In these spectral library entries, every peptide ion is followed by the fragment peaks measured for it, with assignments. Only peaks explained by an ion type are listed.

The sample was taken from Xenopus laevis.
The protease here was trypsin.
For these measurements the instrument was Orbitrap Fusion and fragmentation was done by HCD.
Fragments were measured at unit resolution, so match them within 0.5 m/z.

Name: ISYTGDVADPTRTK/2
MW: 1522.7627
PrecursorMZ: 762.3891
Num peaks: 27
129.04 35 y1-H2O+
136.05 68 imm Y
147.05 9 y1+
173.23 11 a2+
201.07 25 b2+
346.16 19 b3-H2O+
404.12 9 y3+
437.11 7 a4+
581.28 11 y11++
585.24 11 y5-NH3+
602.20 100 y5+
603.19 42 y5+ M+1
662.43 38 y12++
706.27 20 y13++
717.45 20 y6+
788.38 44 y7+
887.41 22 y8+
888.32 14 y8+ M+1
922.36 10 b9+
1002.47 16 y9+
1059.45 46 y10+
1060.49 24 y10+ M+1
1160.57 32 y11+
1161.58 23 y11+ M+1
1306.66 4 y12-NH3+
1323.53 6 y12+
1410.71 11 y13+
Match probability: 99%